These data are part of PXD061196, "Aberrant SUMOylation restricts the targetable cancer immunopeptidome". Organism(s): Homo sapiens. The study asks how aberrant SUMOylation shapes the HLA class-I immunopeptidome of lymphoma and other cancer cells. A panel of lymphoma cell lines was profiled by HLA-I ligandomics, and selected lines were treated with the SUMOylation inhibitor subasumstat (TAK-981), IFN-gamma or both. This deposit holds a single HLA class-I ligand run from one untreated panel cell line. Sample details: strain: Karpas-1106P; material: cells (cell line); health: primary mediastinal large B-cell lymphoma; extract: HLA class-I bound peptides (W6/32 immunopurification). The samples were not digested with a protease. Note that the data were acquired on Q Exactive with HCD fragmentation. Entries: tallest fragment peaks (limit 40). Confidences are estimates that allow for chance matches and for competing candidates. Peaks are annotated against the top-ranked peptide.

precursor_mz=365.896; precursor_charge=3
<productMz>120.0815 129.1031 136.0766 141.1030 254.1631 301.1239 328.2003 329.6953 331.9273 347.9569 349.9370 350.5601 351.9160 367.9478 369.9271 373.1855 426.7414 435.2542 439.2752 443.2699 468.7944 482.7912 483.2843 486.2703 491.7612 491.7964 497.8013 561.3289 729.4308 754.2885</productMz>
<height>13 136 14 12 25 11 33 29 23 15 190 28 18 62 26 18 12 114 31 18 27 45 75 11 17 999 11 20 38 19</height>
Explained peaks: y6 (729.4308), y7 2+ +R (443.2699), y8 2+ +P (491.7964), y8 3+ (328.2003), b7 2+ (439.2752), b8 2+ +S (482.7912), y8-NH3 2+ (483.2843), internal-PR (254.1631)
Putative peptide: LPRPERKSI
Posterior probability: 0.99
Molecular formula: C48H86N16O13; Monoisotopic mass: 1094.6560 Da; Intensity explained: 60%; Bond coverage: 5 of 8; Protein: Cyclic AMP-dependent transcription factor ATF-6 beta (ATF6B, Q99941); Species: Homo sapiens; Measured neutral mass: 1094.666 Da; Order taken from the database: P4-K7